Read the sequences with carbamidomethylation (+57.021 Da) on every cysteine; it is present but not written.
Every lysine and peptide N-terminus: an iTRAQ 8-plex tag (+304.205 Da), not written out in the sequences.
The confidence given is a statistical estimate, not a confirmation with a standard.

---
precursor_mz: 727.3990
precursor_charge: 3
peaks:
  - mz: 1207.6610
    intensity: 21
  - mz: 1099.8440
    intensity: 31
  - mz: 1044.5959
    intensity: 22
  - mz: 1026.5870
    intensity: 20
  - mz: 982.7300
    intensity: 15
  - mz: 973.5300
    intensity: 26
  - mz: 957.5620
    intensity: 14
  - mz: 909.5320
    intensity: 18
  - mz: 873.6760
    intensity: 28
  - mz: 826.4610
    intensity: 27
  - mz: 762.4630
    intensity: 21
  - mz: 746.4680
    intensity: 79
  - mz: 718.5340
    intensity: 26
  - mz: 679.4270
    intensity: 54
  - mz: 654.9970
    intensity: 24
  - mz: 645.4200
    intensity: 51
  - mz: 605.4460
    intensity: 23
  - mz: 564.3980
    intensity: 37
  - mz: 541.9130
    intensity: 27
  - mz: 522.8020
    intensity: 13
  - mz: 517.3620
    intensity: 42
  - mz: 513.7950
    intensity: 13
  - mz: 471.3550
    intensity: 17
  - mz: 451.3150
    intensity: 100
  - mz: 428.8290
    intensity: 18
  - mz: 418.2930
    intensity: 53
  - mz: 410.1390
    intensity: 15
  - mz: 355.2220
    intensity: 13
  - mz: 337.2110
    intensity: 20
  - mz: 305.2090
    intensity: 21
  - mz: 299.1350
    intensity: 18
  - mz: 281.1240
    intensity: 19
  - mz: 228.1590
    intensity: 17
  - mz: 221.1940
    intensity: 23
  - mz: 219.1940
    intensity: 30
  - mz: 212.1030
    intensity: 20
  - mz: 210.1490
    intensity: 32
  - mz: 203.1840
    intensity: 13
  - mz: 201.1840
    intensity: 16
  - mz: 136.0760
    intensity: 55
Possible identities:
1. LVQTPNSYFM(+15.99)DIK: 99%
Mods: oxidation on M10
Formula: C85[13C]14H158N22[15N]2O28S
Calculated mass: 2179.1809 Da
Precursor mass error: -2.6 ppm
Matched intensity: 65%
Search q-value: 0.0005
Precursor neutral mass: 2179.175 Da
Assignments: [(451.3150, "y1+"), (746.4680, "b4+"), (136.0760, "immonium Y"), (679.4270, "y3+"), (418.2930, "b1+"), (645.4200, "b3+"), (517.3620, "b2+"), (564.3980, "y2+"), (826.4610, "y4+"), (973.5300, "y5+"), (1044.5959, "b7+"), (305.2090, "cleaved tag"), (762.4630, "y4-CH4SO+"), (1207.6610, "b8+"), (1026.5870, "b7-H2O+"), (212.1030, "internal PN"), (281.1240, "internal PNS-H2O"), (299.1350, "internal PNS"), (909.5320, "y5-CH4SO+"), (410.1390, "internal FM(+15.99)D"), (957.5620, "b6+")]

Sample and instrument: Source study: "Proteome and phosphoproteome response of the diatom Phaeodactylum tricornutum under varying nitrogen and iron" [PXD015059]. In terms of species, the sample is from Phaeodactylum tricornutum. Recorded for this sample: material: cells. Digestion: trypsin. MS instrument: LTQ Orbitrap Velos.